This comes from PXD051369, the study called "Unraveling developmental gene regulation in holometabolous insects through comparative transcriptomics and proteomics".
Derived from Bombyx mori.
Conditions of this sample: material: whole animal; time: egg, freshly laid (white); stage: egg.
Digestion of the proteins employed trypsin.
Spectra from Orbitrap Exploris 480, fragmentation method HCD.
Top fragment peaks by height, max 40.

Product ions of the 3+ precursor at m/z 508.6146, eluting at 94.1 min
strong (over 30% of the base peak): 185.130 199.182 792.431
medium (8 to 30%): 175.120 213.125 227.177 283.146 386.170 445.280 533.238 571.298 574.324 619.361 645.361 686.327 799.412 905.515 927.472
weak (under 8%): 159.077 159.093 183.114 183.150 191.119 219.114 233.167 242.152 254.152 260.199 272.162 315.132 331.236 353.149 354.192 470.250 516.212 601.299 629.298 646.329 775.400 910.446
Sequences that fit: {"[Acetyl]-GLISALQLDTSAHR": 0.85}
Formula: C65H110N20O22 | Explained intensity: 24% | Bond coverage: 7 of 13 | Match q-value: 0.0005 | Order not shown by the fragments: G1-L2, I3-L6, S11-H13
Labelled peaks:
ion	m/z
y1	175.120
a2	185.130
b2	213.125
int. ISA-H2O	254.152
int. ISA	272.162
y4	470.250
y5	571.298
y6	686.327
y7	799.412
y8-NH3	910.446
y8	927.472